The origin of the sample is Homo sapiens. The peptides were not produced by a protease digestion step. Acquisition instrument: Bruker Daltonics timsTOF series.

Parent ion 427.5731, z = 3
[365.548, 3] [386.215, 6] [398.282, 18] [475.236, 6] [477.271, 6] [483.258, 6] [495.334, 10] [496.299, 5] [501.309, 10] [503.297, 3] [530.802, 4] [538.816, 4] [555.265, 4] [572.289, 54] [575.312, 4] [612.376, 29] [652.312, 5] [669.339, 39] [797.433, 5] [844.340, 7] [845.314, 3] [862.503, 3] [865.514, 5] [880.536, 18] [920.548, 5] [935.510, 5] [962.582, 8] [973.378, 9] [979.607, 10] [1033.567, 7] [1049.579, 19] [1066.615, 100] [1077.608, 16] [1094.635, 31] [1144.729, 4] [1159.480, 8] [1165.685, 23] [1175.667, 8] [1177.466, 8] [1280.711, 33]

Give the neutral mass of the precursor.
1279.697 Da, calculated as (m/z − 1.00728) × 3.

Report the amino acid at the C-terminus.
That is tryptophan (W).

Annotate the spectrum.
475.24 y3 +RNW | 572.29 y4 +P | 669.34 y5 +P | 797.43 y6 +K | 477.27 y7^2+ +R | 1066.62 y8 +I | 1165.69 y9 +V | 612.38 b5 | 962.58 b8 +PPR | 538.82 b9^2+ +N | 555.27 y4-17 | 652.31 y5-17 | 1280.71 prec | 398.28 IRK internal | 495.33 IRKP internal

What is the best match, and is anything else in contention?
DVIRKPPRNW
Chance of being right: 0.99